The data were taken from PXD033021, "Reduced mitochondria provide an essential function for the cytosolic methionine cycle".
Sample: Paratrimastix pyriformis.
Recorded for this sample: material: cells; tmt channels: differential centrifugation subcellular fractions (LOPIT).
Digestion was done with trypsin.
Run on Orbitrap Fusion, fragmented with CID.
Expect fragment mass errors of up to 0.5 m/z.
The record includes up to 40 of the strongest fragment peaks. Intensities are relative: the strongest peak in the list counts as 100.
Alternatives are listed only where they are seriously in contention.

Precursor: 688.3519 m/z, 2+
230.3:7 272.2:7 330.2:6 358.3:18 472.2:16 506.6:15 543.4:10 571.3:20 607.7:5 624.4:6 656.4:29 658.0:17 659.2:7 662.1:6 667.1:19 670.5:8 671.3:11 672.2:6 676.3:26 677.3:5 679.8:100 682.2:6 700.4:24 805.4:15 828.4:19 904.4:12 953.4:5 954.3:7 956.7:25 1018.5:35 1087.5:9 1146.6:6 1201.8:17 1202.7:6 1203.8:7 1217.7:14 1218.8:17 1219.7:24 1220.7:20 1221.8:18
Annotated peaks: parent-18^2 = 679.8, y8 = 1018.5, y5 = 676.3, b6 = 956.7, b4 = 700.4, b3 = 571.3, b5 = 828.4, b1 = 358.3, b8 = 1201.8, b2 = 472.2, y6 = 805.4, y7 = 904.4, a3 = 543.4, b7 = 1087.5, y2-17 = 272.2, y5-17 = 659.2, a1 = 330.2, b4-18 = 682.2, b8 13C = 1202.7, y5 13C = 677.3
Call: (+229.16)-QNVEQQMNR (very high, 99%)
Mods: a TMT 6/10/11-plex tag on the N-terminus
Error: +1.1 ppm
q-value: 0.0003
Protein's organism: Paratrimastix pyriformis
Order taken from the database: none